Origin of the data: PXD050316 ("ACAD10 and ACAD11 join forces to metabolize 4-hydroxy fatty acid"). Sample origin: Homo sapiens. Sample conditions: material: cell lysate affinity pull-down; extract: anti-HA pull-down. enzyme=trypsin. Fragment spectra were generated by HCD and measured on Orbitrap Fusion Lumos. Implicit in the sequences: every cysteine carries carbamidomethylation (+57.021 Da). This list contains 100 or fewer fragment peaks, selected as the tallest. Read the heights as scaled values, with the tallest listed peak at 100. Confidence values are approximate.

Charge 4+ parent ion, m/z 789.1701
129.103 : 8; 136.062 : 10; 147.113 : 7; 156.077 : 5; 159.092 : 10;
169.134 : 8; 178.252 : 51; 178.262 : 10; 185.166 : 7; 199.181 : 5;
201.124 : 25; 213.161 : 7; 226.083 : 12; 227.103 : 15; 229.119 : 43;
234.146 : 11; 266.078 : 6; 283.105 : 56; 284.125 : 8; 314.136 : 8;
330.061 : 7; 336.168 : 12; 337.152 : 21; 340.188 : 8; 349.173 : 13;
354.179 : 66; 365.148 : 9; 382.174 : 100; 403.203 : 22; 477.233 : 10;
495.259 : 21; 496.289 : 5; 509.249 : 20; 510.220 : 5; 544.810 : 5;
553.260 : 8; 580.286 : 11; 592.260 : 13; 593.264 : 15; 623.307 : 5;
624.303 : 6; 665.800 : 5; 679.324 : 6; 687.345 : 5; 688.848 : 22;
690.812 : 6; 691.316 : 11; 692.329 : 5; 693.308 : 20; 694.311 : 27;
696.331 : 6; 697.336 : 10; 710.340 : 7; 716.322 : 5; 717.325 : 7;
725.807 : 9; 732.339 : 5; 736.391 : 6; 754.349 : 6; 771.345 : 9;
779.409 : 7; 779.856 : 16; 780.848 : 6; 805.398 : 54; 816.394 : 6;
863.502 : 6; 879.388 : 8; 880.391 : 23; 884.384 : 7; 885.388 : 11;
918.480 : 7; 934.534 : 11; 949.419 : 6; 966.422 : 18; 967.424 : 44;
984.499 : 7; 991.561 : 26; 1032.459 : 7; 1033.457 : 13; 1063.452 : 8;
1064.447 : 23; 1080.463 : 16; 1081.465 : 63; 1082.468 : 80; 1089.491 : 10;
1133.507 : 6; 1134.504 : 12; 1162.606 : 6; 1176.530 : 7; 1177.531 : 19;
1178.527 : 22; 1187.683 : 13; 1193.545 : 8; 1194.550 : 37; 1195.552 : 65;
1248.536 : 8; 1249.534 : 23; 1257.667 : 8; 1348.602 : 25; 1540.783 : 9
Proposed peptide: VLGKPEPAAQPVPESLPGEPEILPQAPANAH
P(correct): 0.90
Molecular formula: C142H225N37O44
Error: +0.2 ppm
Share of listed intensity explained: 13%
Cleavages seen: 12 of 30
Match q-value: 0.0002
Protein match: Protein AATF (AATF, Q9NY61)
Taxon: Homo sapiens
Peptide ends: one end was not made by the enzyme
Stretches of unproven order: V1-L2, G3-A9, P13-L16, P17-E19, P20-I22, P24-Q25, P27-A30
Assignments:
156.077	y1
509.249	y5
580.286	y6
805.398	y8
403.203	y8^2
918.480	y9
1257.667	y12
1540.783	y15
213.161	b2
863.502	b9
991.561	b10
496.289	b10^2
544.810	b11^2
1187.683	b12
691.316	y7-NH3
185.166	a2